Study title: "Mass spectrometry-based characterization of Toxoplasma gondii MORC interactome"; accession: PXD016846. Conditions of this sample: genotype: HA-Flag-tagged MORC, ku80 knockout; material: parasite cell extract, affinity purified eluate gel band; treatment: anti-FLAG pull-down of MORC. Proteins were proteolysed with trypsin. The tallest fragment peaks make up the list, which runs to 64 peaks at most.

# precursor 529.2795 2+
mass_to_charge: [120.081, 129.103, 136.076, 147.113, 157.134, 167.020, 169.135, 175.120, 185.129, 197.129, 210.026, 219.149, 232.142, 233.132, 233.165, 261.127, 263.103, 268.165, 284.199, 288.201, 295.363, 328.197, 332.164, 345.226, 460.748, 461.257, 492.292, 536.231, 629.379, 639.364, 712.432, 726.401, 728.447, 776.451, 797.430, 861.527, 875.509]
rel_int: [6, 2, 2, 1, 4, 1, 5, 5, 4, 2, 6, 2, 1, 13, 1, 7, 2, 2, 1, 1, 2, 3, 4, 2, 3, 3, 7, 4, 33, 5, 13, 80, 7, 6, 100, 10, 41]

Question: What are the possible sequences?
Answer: M[Oxidation]LASFFLGR - near certain

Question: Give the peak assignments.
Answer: 797.43 y7; 726.40 y6; 233.13 a2; 492.29 y4; 261.13 b2; 120.08 F immonium; 175.12 y1; 639.36 y5; 332.16 b3; 185.13 internal LA; 157.13 internal LA-CO; 328.20 y3-NH3; 345.23 y3; 197.13 b2-CH4SO; 268.17 b3-CH4SO; 232.14 y2

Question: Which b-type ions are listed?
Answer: b2 and b3.